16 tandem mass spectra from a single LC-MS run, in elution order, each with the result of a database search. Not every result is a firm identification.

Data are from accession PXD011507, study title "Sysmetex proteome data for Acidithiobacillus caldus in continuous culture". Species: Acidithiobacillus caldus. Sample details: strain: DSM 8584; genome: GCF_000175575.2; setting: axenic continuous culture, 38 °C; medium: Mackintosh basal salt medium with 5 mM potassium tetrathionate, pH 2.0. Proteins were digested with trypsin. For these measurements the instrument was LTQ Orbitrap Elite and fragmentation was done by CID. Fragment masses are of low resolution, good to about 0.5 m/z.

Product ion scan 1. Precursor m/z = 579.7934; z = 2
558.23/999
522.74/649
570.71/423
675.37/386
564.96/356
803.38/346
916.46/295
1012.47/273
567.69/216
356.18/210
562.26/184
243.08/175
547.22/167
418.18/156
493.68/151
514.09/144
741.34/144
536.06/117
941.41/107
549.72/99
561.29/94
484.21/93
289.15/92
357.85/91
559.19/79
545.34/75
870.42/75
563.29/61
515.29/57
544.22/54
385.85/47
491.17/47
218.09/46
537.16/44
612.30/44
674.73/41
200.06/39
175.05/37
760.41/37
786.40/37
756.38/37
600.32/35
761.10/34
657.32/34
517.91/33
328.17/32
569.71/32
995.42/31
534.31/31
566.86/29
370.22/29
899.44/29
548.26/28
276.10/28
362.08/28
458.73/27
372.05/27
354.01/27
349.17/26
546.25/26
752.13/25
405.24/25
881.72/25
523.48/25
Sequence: [+43.0058]-AQLQQEEAAK, high
Peak annotations:
- 200.06: y(2)-H2O
- 218.09: y(2)
- 243.08: b(2)
- 289.15: y(3)
- 328.17: a(3)
- 356.18: b(3)
- 418.18: y(4)
- 458.73: y(8)^2
- 484.21: b(4)
- 522.74: y(9)^2
- 547.22: y(5)
- 548.26: y(5) iso1
- 570.71: precursor-H2O^2
- 612.30: b(5)
- 657.32: y(6)-H2O
- 675.37: y(6)
- 741.34: b(6)
- 786.40: y(7)-NH3
- 803.38: y(7)
- 870.42: b(7)
- 899.44: y(8)-NH3
- 916.46: y(8)
- 941.41: b(8)
- 995.42: b(9)-NH3
- 1012.47: b(9)

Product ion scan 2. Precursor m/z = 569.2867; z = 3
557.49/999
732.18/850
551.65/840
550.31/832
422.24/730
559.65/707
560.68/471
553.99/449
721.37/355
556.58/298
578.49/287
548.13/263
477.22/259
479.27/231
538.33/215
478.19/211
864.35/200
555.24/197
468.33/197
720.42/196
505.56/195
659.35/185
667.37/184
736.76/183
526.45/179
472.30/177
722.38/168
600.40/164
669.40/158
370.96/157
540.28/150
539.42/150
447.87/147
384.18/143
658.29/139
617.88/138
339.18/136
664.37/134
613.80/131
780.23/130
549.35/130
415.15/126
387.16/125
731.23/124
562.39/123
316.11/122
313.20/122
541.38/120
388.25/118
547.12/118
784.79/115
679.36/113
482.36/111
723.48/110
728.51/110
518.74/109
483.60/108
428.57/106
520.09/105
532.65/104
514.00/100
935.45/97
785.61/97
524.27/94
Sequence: RLVVSNADGNEASNMK as its M+1 isotope, very high
Peak annotations:
- 370.96: b(7)^2
- 428.57: b(8)^2
- 468.33: b(4)
- 479.27: y(4)
- 514.00: b(10)^2
- 518.74: y(10)^2
- 550.31: y(5)
- 578.49: b(11)^2
- 613.80: b(12)^2
- 669.40: b(6)
- 679.36: y(6)
- 780.23: b(15)^2

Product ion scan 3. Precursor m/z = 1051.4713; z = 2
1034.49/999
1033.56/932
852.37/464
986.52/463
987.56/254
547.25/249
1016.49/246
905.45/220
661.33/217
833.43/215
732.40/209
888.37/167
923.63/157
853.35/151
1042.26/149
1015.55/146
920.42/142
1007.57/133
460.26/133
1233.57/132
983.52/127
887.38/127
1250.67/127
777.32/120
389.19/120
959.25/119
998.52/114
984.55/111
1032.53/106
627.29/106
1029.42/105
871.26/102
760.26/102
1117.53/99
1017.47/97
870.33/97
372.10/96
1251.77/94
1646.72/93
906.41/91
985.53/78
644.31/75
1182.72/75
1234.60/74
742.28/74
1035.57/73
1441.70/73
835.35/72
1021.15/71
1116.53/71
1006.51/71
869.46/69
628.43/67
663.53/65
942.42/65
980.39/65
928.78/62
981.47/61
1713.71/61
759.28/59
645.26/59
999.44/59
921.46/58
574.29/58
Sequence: ANAAQSTADQAMSTANSANQK + a sodium ion in place of a proton (+21.982 Da) (site open), high
Peak annotations:
- 372.10: y(3)-NH3
- 389.19: y(3)
- 460.26: y(4)
- 547.25: y(5)
- 627.29: b(7)-NH3
- 661.33: y(6)
- 732.40: y(7)
- 833.43: y(8)
- 835.35: b(9)-NH3
- 852.37: b(9)
- 853.35: b(9) iso1
- 888.37: y(17)^2
- 920.42: y(9)
- 921.46: y(9) iso1
- 923.63: y(18)^2
- 959.25: y(19)^2
- 980.39: b(10)
- 1033.56: b(11)-H2O or y(10)-H2O
- 1034.49: y(10)-NH3 or b(11)-NH3
- 1233.57: y(12)-NH3
- 1234.60: y(12)-NH3 iso1
- 1250.67: y(12)
- 1251.77: y(12) iso1
- 1646.72: y(16)
- 1713.71: b(18)

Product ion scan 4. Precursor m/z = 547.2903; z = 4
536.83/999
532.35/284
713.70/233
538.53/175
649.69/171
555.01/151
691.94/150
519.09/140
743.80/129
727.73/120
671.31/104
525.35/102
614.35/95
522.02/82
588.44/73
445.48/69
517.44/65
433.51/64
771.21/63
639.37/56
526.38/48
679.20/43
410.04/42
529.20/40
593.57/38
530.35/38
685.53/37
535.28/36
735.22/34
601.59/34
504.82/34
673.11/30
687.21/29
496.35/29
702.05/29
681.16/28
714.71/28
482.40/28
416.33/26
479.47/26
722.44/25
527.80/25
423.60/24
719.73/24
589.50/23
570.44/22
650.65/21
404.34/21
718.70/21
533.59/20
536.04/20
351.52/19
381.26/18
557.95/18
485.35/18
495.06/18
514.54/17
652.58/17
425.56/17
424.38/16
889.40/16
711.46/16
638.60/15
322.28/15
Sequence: [+43.0058]-AGTHDVHGAPLGAEEIALTRK, moderate
Peak annotations:
- 404.34: y(3)
- 517.44: y(4)
- 522.02: y(15)^3
- 525.35: b(5)
- 526.38: b(5) iso1
- 555.01: y(16)^3
- 588.44: y(5)
- 589.50: y(5) iso1
- 614.35: b(13)^2
- 649.69: y(12)^2
- 713.70: y(14)^2
- 743.80: b(15)^2

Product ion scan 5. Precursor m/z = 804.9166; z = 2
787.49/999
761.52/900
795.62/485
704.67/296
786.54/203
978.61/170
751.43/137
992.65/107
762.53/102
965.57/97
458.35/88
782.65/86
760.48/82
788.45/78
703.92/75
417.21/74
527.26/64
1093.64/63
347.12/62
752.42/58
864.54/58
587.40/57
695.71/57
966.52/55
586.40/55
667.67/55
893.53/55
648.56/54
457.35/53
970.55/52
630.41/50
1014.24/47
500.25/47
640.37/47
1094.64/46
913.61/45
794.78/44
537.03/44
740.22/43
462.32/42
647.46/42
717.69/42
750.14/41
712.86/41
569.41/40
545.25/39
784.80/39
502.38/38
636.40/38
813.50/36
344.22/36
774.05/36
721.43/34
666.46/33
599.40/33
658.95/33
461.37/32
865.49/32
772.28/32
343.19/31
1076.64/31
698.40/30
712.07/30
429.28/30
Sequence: IASELQTIDM[+15.9949]SNIR as its M+2 isotope, moderate
Peak annotations:
- 636.40: y(5)
- 751.43: y(6)
- 752.42: y(6) iso1
- 864.54: y(7)
- 865.49: y(7) iso1
- 965.57: y(8)
- 966.52: y(8) iso1
- 1076.64: y(9)-NH3
- 1093.64: y(9)
- 1094.64: y(9) iso1

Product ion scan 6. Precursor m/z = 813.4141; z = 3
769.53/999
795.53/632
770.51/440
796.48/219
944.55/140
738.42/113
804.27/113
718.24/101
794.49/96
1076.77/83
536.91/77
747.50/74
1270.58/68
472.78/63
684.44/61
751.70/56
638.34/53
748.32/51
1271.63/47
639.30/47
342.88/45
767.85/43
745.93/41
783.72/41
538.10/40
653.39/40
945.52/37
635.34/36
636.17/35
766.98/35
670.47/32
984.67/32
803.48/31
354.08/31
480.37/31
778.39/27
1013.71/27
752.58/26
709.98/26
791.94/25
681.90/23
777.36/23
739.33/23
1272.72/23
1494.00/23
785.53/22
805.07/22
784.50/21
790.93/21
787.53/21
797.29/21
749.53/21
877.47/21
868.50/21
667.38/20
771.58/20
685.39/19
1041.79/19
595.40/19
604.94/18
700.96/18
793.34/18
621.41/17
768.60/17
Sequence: LATPSPSPRPSAEAMPYPPM[+15.9949]PAR as its M+1 isotope, low
Peak annotations:
- 342.88: y(6)^2
- 638.34: y(11)^2
- 667.38: y(6)-NH3
- 681.90: b(14)^2
- 684.44: y(6)
- 685.39: y(6) iso1
- 718.24: y(20)^3
- 738.42: b(15)-H2O^2
- 747.50: b(15)^2
- 769.53: y(22)-H2O^3
- 795.53: b(16)^2
- 877.47: b(17)^2
- 944.55: y(8)
- 945.52: y(8) iso1
- 984.67: y(18)^2
- 1076.77: y(20)^2
- 1494.00: b(15)

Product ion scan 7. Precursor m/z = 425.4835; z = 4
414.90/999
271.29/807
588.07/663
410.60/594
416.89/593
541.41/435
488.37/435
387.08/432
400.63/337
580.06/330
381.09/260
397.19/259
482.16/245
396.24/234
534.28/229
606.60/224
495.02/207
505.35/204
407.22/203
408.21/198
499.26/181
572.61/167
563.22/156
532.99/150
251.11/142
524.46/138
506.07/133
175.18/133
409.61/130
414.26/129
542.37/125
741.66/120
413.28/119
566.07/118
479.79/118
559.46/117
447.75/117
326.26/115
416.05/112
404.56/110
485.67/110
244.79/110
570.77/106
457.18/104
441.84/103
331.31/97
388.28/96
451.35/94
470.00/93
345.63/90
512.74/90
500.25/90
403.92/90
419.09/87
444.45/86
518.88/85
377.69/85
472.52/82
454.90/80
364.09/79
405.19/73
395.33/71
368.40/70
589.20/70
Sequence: [+43.0058]-GHIHSDAFLHPILAK, moderate
Peak annotations:
- 244.79: b(4)^2
- 271.29: y(5)^2
- 331.31: y(3)
- 387.08: b(10)^3
- 396.24: y(7)^2
- 444.45: y(4)
- 454.90: b(8)^2
- 470.00: y(8)^2
- 488.37: b(4) or y(13)^3
- 505.35: y(9)^2
- 541.41: y(5)
- 542.37: y(5) iso1
- 580.06: b(10)^2
- 606.60: y(11)^2
- 741.66: b(13)^2

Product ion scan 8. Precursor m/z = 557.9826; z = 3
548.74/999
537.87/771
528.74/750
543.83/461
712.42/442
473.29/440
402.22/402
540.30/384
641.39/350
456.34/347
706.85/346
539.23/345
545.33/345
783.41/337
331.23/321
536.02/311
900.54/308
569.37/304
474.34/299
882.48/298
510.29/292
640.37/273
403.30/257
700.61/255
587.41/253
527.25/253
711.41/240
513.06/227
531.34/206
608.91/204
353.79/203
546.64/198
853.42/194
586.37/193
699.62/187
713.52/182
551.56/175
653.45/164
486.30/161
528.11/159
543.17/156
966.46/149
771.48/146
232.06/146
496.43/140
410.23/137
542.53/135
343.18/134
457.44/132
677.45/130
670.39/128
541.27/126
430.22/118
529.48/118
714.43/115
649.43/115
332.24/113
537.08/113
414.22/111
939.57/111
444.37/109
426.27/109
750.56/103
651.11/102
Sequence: [+43.0058]-RQLPDAEIHLLAPR, moderate
Peak annotations:
- 343.18: y(3)
- 410.23: y(7)^2
- 456.34: y(4)
- 457.44: y(4) iso1
- 510.29: y(9)^2 or a(4)
- 569.37: y(5)
- 608.91: b(10)^2
- 653.45: b(5)
- 853.42: b(7)
- 966.46: b(8)

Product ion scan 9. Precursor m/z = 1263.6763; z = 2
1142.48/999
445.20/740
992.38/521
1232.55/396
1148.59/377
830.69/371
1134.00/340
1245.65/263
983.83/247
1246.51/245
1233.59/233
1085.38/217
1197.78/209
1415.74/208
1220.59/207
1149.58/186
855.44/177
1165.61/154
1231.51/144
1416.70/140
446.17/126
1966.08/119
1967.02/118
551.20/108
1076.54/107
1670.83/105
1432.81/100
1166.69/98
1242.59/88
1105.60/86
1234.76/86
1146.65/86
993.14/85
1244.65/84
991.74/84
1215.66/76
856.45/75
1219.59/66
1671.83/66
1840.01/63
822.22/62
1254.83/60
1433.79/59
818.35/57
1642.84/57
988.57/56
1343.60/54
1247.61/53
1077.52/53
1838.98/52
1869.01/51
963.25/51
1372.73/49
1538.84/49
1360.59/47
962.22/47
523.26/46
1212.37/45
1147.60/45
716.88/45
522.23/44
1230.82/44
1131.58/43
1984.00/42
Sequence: IENWPPENLPAVPGRPVVDVGRGG as its M+1 isotope, moderate / IENWPPEN[+0.9840]LPAVPGRPVVDVGRGG, very low / IEN[+0.9840]WPPENLPAVPGRPVVDVGRGG, very low
Deamidation and a 13C precursor both add about 1 Da.
Peak annotations, assuming the first:
- 445.20: y(5)
- 446.17: y(5) iso1
- 716.88: y(15)^2
- 830.69: y(17)^2
- 855.44: y(9)
- 856.45: y(9) iso1
- 962.22: b(8)-H2O
- 963.25: b(8)-NH3
- 992.38: y(20)^2
- 1076.54: b(9)-NH3
- 1077.52: b(9)-NH3 iso1
- 1085.38: y(21)^2
- 1142.48: y(22)^2
- 1148.59: y(12)-NH3
- 1149.58: y(12)-NH3 iso1
- 1165.61: y(12)
- 1166.69: y(12) iso1
- 1244.65: b(11)-NH3
- 1343.60: b(12)-NH3
- 1360.59: b(12)
- 1415.74: y(15)-NH3
- 1416.70: y(15)-NH3 iso1
- 1432.81: y(15)
- 1433.79: y(15) iso1
- 1670.83: b(15)
- 1671.83: b(15) iso1
- 1838.98: a(17)
- 1869.01: y(19)-NH3
- 1966.08: b(18)
- 1967.02: b(18) iso1

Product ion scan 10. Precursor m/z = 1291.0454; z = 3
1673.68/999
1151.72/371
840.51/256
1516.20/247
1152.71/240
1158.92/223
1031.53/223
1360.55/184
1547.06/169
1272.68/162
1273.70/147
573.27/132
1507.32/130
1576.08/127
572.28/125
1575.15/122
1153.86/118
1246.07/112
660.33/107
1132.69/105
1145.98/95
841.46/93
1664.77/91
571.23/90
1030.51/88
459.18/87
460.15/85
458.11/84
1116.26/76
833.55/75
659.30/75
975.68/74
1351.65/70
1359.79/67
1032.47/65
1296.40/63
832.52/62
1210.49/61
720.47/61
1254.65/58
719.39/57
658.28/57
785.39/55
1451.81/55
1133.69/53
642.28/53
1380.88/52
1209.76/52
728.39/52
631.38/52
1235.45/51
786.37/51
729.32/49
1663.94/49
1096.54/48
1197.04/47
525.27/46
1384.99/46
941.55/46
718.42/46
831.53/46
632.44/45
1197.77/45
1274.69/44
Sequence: APIDKPVGPVQTQ[+0.9840]FGYHIIEVQATKPLTPPPLSAMK as its M+1 isotope, low / APIDKPVGPVQTQFGYHIIEVQ[+0.9840]ATKPLTPPPLSAMK as its M+1 isotope, very low / APIDKPVGPVQ[+0.9840]TQFGYHIIEVQATKPLTPPPLSAMK as its M+1 isotope, very low
Peak annotations, assuming the first:
- 525.27: b(5)
- 840.51: y(8)
- 841.46: y(8) iso1
- 941.55: y(9)
- 975.68: b(18)^2
- 1096.54: b(20)^2
- 1145.98: b(21)^2 or b(32)^3
- 1151.72: y(11)
- 1152.71: y(11) iso1
- 1158.92: y(32)^3 or y(21)-H2O^2
- 1246.07: b(23)^2
- 1296.40: b(24)^2
- 1360.55: b(25)^2
- 1380.88: y(13)
- 1384.99: y(25)^2
- 1451.81: y(14)
- 1516.20: b(28)^2
- 1547.06: y(28)^2
- 1575.15: y(29)^2
- 1673.68: y(31)^2

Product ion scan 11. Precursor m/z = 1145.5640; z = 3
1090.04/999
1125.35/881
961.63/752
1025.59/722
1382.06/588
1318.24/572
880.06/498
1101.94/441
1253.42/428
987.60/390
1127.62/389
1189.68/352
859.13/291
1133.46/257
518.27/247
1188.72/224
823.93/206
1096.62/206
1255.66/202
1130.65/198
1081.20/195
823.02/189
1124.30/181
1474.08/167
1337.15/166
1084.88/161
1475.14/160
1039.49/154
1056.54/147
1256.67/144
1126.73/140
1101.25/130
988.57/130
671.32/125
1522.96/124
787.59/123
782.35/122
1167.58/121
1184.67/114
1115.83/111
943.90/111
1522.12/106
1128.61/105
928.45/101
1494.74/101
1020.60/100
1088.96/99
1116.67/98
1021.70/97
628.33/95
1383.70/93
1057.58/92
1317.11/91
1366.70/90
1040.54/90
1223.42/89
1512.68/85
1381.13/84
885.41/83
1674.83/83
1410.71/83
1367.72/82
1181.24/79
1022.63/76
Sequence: GGFQPLHLHPVNFEALYQQAQQEQGQHTTQ as its M+3 isotope, low / GGFQPLHLHPVN[+0.9840]FEALYQQAQQEQGQHTTQ as its M+2 isotope, very low
Deamidation and a 13C precursor both add about 1 Da.
Peak annotations, assuming the first:
- 628.33: y(11)^2
- 671.32: y(6)
- 782.35: y(7)-NH3
- 787.59: b(14)^2
- 823.02: b(15)^2
- 928.45: y(8)
- 987.60: b(9)
- 988.57: b(9) iso1
- 1039.49: y(9)-NH3
- 1040.54: y(9)-NH3 iso1
- 1056.54: y(9)
- 1057.58: y(9) iso1
- 1088.96: b(19)^2
- 1125.35: y(19)^2
- 1167.58: y(10)-NH3
- 1184.67: y(10)
- 1188.72: b(21)^2
- 1223.42: y(21)^2
- 1255.66: y(11)
- 1256.67: y(11) iso1
- 1317.11: b(23)^2
- 1381.13: b(24)^2
- 1383.70: y(12)
- 1474.08: b(26)^2
- 1494.74: y(13)-NH3
- 1522.12: y(26)^2
- 1674.83: y(14)

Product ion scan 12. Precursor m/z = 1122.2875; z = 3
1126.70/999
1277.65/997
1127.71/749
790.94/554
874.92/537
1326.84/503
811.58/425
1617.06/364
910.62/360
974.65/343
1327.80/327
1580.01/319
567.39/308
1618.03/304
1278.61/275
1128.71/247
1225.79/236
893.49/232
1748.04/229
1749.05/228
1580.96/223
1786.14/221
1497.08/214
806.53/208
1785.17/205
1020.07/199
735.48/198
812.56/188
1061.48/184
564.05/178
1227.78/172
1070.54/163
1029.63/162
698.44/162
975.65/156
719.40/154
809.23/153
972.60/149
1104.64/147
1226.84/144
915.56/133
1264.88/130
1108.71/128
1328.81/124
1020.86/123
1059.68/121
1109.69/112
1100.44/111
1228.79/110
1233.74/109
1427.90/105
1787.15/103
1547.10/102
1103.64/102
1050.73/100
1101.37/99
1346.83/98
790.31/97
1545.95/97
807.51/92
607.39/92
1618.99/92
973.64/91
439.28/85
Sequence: no confident match

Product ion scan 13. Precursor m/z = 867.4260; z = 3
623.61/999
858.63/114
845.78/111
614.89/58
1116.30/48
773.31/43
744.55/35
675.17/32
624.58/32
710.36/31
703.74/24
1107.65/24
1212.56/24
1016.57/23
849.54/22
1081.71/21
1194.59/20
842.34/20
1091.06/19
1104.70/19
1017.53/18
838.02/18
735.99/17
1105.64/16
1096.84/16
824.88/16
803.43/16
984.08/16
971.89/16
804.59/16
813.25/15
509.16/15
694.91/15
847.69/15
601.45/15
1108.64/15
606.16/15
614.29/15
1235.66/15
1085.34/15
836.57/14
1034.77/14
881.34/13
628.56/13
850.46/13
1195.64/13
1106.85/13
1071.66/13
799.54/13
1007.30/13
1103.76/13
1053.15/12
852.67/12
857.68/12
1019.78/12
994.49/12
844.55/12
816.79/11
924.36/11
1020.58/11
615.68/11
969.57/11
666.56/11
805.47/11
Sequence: GLYQQYQEAIQFN[+0.9840]PGDLTLSEGK, very low / GLYQQYQEAIQ[+0.9840]FNPGDLTLSEGK, very low
The fragments leave the site open.
Peak annotations, assuming the first:
- 703.74: y(13)^2
- 1016.57: y(10)
- 1017.53: y(10) iso1
- 1081.71: b(9)
- 1194.59: b(10)
- 1195.64: b(10) iso1

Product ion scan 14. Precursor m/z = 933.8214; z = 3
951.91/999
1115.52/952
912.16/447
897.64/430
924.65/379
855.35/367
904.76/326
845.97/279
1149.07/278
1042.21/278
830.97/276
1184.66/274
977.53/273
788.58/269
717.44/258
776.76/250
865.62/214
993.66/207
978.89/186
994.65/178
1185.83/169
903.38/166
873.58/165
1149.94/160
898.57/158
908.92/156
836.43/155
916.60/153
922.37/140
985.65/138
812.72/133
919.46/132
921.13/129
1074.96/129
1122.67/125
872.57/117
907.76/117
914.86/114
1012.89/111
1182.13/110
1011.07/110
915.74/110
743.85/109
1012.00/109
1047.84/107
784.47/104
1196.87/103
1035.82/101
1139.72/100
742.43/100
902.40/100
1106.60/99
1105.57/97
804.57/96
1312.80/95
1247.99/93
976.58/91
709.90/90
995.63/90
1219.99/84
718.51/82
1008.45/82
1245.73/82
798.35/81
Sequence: AVVAEEGGAIPPDFGVAQ[+0.9840]IFLPQDTTR, moderate
Peak annotations:
- 717.44: y(6)
- 718.51: y(6) iso1
- 784.47: b(9)
- 855.35: y(15)^2 or b(18)^2
- 897.64: b(10)
- 898.57: b(10) iso1
- 912.16: b(19)^2
- 951.91: y(17)^2
- 976.58: b(11)-H2O or b(20)-H2O^2
- 977.53: y(8)
- 985.65: b(20)^2
- 1042.21: b(21)^2

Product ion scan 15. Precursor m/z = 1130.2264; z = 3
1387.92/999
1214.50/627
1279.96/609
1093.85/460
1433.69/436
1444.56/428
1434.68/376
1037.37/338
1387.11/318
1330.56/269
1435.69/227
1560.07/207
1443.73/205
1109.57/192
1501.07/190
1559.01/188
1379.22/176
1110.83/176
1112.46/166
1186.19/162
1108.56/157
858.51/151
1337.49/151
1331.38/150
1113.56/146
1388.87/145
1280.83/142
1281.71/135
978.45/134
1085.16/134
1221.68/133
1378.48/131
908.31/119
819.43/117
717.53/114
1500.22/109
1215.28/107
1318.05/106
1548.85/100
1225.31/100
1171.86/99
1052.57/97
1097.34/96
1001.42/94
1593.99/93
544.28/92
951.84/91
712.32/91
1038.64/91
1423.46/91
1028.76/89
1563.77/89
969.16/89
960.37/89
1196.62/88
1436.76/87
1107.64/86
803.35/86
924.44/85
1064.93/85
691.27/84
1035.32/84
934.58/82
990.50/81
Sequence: TTGELLNTMGLAIQMHATAPDLASMQ[+0.9840]FGSQPR, very low / TTGELLNTMGLAIQ[+0.9840]MHATAPDLASMQFGSQPR, very low / TTGELLNTMGLAIQMHATAPDLASMQFGSQPR as its M+1 isotope, very low
Peak annotations, assuming the first:
- 544.28: y(5)
- 691.27: y(6)
- 712.32: b(7)-NH3
- 803.35: y(7)-NH3
- 908.31: y(17)^2
- 969.16: b(19)-H2O^2
- 978.45: b(19)^2
- 990.50: a(10)
- 1001.42: b(10)-NH3
- 1037.37: y(19)^2
- 1038.64: y(9)
- 1093.85: y(20)^2
- 1109.57: y(10)
- 1186.19: y(22)^2
- 1214.50: y(23)^2
- 1279.96: y(24)^2
- 1330.56: y(25)^2
- 1337.49: y(12)
- 1387.92: y(26)^2
- 1423.46: b(27)^2
- 1443.73: b(14)
- 1444.56: y(27)^2
- 1501.07: y(28)^2
- 1593.99: y(30)^2

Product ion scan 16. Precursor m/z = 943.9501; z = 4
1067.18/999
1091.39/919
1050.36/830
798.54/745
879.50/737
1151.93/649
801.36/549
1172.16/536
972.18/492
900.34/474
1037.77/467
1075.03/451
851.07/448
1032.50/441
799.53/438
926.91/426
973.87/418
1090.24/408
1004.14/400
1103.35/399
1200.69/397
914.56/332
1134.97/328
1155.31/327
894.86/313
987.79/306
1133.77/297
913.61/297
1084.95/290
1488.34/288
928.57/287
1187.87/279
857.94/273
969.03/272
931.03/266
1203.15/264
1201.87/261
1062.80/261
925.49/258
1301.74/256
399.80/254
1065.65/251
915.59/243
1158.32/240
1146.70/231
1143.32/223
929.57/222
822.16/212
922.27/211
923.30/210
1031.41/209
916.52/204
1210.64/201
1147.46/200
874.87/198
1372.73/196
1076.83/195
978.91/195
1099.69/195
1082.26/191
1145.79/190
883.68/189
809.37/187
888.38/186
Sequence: LFLMAGDQKVEHLNDDFVGGN[+0.9840]VASDDADPEHLFR, moderate / LFLMAGDQKVEHLN[+0.9840]DDFVGGNVASDDADPEHLFR, very low
The fragments leave the site open.
Peak annotations, assuming the first:
- 399.80: y(6)^2
- 798.54: y(6) or b(14)^2
- 822.16: y(15)^2
- 900.34: y(17)^2
- 973.87: y(18)^2
- 987.79: b(17)^2
- 1004.14: b(9)
- 1031.41: y(19)^2
- 1065.65: b(19)^2
- 1082.26: y(9)-NH3
- 1084.95: b(20)-H2O^2
- 1090.24: y(30)^3
- 1103.35: b(10)
- 1133.77: y(31)^3
- 1145.79: y(21)^2
- 1151.93: b(21)^2
- 1200.69: b(22)^2 or b(33)^3
- 1488.34: b(28)^2